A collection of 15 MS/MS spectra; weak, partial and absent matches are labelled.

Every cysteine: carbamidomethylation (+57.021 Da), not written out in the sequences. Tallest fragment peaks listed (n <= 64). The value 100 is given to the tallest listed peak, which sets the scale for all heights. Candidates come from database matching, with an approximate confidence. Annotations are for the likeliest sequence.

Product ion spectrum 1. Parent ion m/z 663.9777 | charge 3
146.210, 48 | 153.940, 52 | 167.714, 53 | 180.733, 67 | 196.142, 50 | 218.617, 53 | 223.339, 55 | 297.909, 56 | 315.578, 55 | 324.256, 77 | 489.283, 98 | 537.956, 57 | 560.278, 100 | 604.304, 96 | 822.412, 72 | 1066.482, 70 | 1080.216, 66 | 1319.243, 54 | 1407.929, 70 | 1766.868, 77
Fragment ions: [(489.28, "y4"), (604.30, "y5 +D"), (822.41, "y7 +FA"), (1066.48, "y9 +ED")]
Peptide matches: {"FQSDIFSVEDFADLSNR": "probable"}
Share of listed intensity explained: 25%
Protein match: Histone RNA hairpin-binding protein (cdl-1, Q09599)
Species: Caenorhabditis elegans
Order not shown by the fragments: F1-V8, E9-D10, F11-A12, L14-R17

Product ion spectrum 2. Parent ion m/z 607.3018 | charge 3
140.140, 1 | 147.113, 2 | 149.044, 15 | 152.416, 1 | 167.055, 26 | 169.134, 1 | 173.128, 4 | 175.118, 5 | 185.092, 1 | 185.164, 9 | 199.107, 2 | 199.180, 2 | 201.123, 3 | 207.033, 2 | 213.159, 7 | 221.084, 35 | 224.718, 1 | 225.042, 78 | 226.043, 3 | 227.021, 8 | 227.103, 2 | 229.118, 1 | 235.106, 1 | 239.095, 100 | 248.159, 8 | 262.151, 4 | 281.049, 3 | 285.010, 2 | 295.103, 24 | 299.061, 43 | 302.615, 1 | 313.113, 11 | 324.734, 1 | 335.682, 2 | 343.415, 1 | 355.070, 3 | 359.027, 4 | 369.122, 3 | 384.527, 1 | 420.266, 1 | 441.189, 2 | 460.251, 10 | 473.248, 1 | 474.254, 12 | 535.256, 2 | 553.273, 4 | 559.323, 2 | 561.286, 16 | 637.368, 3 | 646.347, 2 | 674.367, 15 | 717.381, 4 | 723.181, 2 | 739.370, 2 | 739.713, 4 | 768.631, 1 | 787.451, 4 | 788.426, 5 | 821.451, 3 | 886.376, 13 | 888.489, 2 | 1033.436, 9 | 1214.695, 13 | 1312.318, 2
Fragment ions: [(147.11, "y1 +K"), (248.16, "y2 +T"), (474.25, "y4 +PE"), (561.29, "y5 +S"), (674.37, "y6 +L"), (787.45, "y7 +L"), (553.27, "b5"), (886.38, "b8 +MSD"), (1033.44, "b9 +F"), (229.12, "y4-NH3++"), (535.26, "b5-H2O")]
Peptide matches: {"HISQSMSDFLLSPETK": "secure"}
Share of listed intensity explained: 16%
Protein match: Exocyst complex component 6 (sec-15, Q18286)
Species: Caenorhabditis elegans
Order not shown by the fragments: H1-S5, M6-D8, P13-E14

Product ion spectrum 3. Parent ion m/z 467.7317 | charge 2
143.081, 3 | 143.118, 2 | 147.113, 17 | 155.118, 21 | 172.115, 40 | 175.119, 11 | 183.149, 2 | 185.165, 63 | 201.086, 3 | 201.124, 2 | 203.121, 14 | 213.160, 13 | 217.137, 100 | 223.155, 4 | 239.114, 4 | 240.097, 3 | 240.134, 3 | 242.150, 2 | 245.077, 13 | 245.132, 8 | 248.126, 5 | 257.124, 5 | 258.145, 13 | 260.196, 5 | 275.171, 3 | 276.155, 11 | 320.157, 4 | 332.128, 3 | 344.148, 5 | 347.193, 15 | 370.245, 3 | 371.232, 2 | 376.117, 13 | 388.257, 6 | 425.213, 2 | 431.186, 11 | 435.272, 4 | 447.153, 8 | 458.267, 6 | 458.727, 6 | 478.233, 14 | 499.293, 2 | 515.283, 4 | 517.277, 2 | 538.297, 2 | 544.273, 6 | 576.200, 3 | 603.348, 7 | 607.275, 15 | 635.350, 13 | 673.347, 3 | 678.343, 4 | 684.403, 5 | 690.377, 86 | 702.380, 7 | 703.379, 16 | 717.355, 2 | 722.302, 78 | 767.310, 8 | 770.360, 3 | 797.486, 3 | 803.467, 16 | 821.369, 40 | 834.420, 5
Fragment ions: [(147.11, "y1 +K"), (276.16, "y2 +E"), (347.19, "y3 +A"), (478.23, "y4 +M"), (607.28, "y5 +E"), (722.30, "y6 +D"), (821.37, "y7 +V"), (213.16, "b2 +IV"), (258.15, "y2-H2O"), (185.17, "a2"), (458.73, "precursor-H2O++"), (332.13, "internal-EMA"), (376.12, "internal-DEM"), (447.15, "internal-DEMA")]
Peptide matches: {"IVDEMAEK": "secure"}
Share of listed intensity explained: 39%
Protein match: Protein SDA1 homolog (pro-3, Q9NEU2)
Species: Caenorhabditis elegans
Order not shown by the fragments: none

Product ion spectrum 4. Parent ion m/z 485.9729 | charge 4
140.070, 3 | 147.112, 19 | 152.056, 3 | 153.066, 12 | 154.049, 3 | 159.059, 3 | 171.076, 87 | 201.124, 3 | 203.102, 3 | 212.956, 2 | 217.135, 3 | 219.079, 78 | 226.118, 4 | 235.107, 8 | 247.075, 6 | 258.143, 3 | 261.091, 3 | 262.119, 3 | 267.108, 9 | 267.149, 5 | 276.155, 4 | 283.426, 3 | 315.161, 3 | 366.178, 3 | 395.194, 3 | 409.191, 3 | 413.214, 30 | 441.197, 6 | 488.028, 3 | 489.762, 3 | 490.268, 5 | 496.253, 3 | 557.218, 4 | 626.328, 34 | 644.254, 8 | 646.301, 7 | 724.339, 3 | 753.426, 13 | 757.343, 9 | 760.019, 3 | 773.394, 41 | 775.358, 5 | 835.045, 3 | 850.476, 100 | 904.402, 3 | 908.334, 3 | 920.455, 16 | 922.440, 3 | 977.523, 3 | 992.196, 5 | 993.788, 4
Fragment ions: [(147.11, "y1 +K"), (276.16, "y2 +E"), (413.21, "y3 +H"), (626.33, "y5 +NV"), (773.39, "y6 +F"), (920.46, "y7 +F"), (247.08, "b2 +DM"), (908.33, "b8"), (258.14, "y2-H2O"), (219.08, "a2"), (201.12, "internal-SL"), (261.09, "internal-ME"), (262.12, "internal-FN"), (267.11, "internal-HE"), (366.18, "internal-VHE")]
Peptide matches: {"DMESDKDSLFFNVHEK": "secure"}
Share of listed intensity explained: 43%
Order not shown by the fragments: D1-M2, E3-S8, N12-V13

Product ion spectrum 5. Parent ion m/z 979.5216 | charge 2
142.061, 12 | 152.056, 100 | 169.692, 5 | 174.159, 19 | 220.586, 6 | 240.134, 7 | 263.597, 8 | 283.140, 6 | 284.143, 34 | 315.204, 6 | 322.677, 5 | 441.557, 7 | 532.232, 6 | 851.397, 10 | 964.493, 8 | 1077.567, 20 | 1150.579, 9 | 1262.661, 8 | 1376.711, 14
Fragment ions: [(851.40, "y7"), (964.49, "y8 +I"), (1077.57, "y9 +L"), (1376.71, "y12 +DAL"), (240.13, "b2 +(-17.03)-QK")]
Peptide matches: {"(-17.03)-QKTAAVDALLIEQFNTGR": "probable"}
Share of listed intensity explained: 20%
Protein match: Small ribosomal subunit protein eS8 (rps-8, P48156)
Species: Caenorhabditis elegans
Order not shown by the fragments: Q1-K2, T3-V6, D7-L9, E12-R18

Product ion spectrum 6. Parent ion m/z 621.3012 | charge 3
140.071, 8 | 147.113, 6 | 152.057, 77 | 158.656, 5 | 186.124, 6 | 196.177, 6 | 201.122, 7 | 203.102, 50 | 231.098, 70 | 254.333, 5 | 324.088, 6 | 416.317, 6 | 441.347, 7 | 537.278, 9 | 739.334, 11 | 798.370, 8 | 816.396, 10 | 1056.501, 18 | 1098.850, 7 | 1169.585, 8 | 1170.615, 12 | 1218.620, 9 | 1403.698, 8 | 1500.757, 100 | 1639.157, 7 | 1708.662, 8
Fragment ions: [(537.28, "y4"), (739.33, "y6 +SD"), (1056.50, "y9 +FAV"), (1169.59, "y10 +L"), (1403.70, "y12 +PH"), (1500.76, "y13 +P"), (816.40, "y14++ +M"), (231.10, "b2 +TE"), (203.10, "a2")]
Peptide matches: {"TEMPPHLFAVSDQAYR": "probable"}
Share of listed intensity explained: 60%
Protein match: Myosin-1 (myo-1, P02567)
Species: Caenorhabditis elegans
Order not shown by the fragments: T1-E2, P5-H6, F8-V10, S11-D12, Q13-R16

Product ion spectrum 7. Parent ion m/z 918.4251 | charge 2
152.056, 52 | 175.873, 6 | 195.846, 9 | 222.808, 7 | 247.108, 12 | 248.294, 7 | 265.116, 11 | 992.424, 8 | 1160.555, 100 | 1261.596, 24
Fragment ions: [(1160.56, "y8"), (1261.60, "y9 +T"), (265.12, "b2 +YT"), (247.11, "b2-H2O")]
Peptide matches: {"YTFYTPFYWQTYR": "probable"}
Share of listed intensity explained: 62%
Protein match: Uncharacterized protein (tag-18, Q22508)
Species: Caenorhabditis elegans
Order not shown by the fragments: Y1-T2, F3-Y4, P6-R13

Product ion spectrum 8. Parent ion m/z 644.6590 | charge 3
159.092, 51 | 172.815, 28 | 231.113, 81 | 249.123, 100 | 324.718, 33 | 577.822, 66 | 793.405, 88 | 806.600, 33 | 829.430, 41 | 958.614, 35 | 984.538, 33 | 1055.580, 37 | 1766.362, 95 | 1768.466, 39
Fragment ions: [(984.54, "y8"), (1055.58, "y9 +A"), (577.82, "y10++ +V"), (249.12, "a2")]
Peptide matches: {"EFADSDIVASFVHNRPK": "uncertain"}

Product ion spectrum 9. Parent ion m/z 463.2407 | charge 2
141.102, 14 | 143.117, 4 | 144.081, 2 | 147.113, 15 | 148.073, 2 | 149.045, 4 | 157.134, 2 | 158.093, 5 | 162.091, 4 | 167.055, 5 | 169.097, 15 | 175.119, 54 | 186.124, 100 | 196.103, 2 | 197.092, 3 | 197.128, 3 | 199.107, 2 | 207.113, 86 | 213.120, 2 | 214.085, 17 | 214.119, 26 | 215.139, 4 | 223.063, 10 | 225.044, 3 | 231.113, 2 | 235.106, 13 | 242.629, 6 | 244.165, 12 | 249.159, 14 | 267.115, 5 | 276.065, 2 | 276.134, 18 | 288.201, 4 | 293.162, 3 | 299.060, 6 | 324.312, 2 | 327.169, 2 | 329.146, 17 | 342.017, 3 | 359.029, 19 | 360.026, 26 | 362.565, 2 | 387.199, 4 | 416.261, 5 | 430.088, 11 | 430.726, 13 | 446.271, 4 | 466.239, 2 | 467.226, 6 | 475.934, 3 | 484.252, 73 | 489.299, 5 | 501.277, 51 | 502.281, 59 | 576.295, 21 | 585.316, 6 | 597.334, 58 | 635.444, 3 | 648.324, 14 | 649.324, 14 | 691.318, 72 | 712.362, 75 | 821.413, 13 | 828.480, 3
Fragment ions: [(175.12, "y1 +R"), (387.20, "y3 +PD"), (484.25, "y4 +P"), (242.63, "y4++"), (597.33, "y5 +L"), (712.36, "y6 +D"), (214.12, "b2 +NV"), (329.15, "b3 +D"), (158.09, "y1-NH3"), (466.24, "y4-H2O"), (467.23, "y4-NH3"), (197.09, "b2-NH3"), (186.12, "a2")]
Peptide matches: {"NVDLPPDR": "secure"}
Share of listed intensity explained: 41%
Protein match: RRM domain-containing protein (rnp-5, Q21155)
Species: Caenorhabditis elegans
Order not shown by the fragments: N1-V2, P6-D7

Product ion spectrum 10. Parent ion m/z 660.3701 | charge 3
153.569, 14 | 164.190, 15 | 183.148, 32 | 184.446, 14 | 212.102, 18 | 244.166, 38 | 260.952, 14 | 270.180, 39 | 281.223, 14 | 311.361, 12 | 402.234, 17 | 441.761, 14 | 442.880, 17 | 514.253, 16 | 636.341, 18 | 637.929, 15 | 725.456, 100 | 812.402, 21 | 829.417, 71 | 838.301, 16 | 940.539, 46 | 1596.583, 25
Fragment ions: [(244.17, "y2 +PK"), (402.23, "y4 +SA"), (725.46, "y7 +PLL"), (940.54, "y9 +TN"), (270.18, "b3 +LGV"), (829.42, "b8"), (812.40, "b8-NH3"), (212.10, "internal-PN")]
Peptide matches: {"LGVFNSPNPLTNPLLSAPK": "probable"}
Share of listed intensity explained: 60%
Protein match: DUF1525 domain-containing protein (d1054.10, Q18943)
Species: Caenorhabditis elegans
Order not shown by the fragments: L1-V3, F4-N8, P9-L10, T11-N12, P13-L15, S16-A17, P18-K19

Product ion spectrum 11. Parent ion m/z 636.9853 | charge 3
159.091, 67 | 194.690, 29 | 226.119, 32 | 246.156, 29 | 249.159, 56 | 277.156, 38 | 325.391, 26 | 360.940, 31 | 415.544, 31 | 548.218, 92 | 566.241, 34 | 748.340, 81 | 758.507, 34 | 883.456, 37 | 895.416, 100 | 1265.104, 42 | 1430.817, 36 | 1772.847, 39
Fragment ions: [(246.16, "y2 +AR"), (748.34, "y6"), (895.42, "y7 +F"), (277.16, "b2 +LY"), (249.16, "a2"), (226.12, "internal-QP"), (159.09, "W immonium")]
Peptide matches: {"LYVQPQWVFDCLNAR": "probable"}
Share of listed intensity explained: 48%
Protein match: Pescadillo homolog (lpd-7, Q95Y89)
Species: Caenorhabditis elegans
Order not shown by the fragments: L1-Y2, V3-V8, D10-N13, A14-R15

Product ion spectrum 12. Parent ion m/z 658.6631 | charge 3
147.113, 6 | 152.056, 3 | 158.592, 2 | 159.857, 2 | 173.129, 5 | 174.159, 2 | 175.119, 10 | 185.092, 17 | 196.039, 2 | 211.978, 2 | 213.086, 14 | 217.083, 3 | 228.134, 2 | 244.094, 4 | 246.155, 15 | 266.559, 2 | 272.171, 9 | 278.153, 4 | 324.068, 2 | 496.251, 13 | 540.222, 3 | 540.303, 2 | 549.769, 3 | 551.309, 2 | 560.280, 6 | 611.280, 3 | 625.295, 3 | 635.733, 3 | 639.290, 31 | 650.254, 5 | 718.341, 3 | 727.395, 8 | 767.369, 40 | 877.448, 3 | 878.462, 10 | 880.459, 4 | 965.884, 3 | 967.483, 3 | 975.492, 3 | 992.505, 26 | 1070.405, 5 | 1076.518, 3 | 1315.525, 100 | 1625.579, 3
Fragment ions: [(175.12, "y1 +R"), (496.25, "y4 +GYT"), (611.28, "y5 +D"), (767.37, "y7 +GV"), (880.46, "y8 +I"), (967.48, "y9 +S"), (540.22, "b4"), (639.29, "b5 +V"), (718.34, "b6-H2O"), (1076.52, "b10-H2O")]
Peptide matches: {"HCELVPTGLSIGVDGYTR": "probable"}
Share of listed intensity explained: 29%
Protein match: 26S rRNA (cytosine-C(5))-methyltransferase nsun-1 (nsun-1, Q9TYV5)
Species: Caenorhabditis elegans
Order not shown by the fragments: H1-L4, P6-L9, G12-V13, G15-T17

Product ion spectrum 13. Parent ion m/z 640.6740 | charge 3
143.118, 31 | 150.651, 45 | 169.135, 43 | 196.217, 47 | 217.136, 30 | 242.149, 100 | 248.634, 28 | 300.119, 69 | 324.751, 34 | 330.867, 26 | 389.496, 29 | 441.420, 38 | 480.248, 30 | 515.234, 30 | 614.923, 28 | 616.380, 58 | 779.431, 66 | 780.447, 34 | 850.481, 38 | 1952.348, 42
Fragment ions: [(616.38, "y5"), (779.43, "y6 +Y"), (850.48, "y7 +A"), (242.15, "b3 +AAV"), (300.12, "internal-PSD")]
Peptide matches: {"AAVLDTTPSDVAYTVQIR": "uncertain"}

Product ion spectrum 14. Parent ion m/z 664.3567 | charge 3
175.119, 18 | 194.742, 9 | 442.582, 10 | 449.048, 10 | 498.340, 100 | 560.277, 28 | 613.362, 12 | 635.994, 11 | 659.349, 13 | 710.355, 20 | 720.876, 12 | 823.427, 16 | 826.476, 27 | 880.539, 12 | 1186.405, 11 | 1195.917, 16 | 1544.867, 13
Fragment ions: [(175.12, "y1 +R"), (498.34, "y4 +PLI"), (613.36, "y5 +D"), (826.48, "y8 +GGV"), (823.43, "b8")]
Peptide matches: {"GTLHSDVLVNEGGVDPLIR": "probable"}
Share of listed intensity explained: 51%
Protein match: peroxidase (skpo-3, H2KZ53)
Species: Caenorhabditis elegans
Order not shown by the fragments: G1-L8, V9-E11, G12-V14, P16-I18

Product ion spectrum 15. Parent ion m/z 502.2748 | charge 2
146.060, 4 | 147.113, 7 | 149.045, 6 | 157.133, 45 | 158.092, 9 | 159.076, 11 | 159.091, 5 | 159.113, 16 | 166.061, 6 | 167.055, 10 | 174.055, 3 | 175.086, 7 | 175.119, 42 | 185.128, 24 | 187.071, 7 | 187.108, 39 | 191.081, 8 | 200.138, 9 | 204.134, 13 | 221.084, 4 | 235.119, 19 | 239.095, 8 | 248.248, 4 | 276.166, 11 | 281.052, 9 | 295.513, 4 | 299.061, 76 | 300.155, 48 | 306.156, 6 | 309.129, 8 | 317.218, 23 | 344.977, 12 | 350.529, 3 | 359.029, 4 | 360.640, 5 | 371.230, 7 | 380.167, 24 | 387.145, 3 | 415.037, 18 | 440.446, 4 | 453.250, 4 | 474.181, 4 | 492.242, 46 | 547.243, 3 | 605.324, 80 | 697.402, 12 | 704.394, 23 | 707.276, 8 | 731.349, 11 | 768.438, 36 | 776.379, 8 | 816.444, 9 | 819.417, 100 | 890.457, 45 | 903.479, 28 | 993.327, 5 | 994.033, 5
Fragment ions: [(175.12, "y1 +R"), (276.17, "y2 +T"), (492.24, "y4 +SE"), (605.32, "y5 +I"), (704.39, "y6 +V"), (819.42, "y7 +D"), (890.46, "y8 +A"), (185.13, "b2 +LA"), (300.16, "b3 +D"), (158.09, "y1-NH3"), (157.13, "a2"), (159.08, "internal-AD-CO"), (187.07, "internal-AD")]
Peptide matches: {"LADVISETR": "secure"}
Share of listed intensity explained: 49%
Protein match: D-lactate dehydrogenase (cytochrome) (CELE_F32D8.12, Q8I4K2)
Species: Caenorhabditis elegans
Order not shown by the fragments: S6-E7

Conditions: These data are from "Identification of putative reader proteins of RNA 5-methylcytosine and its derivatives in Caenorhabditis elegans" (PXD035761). The specimen is from Caenorhabditis elegans. The peptides result from digestion with trypsin. Spectrometer: Q Exactive. Note that fragments of known charge are reported as if singly charged.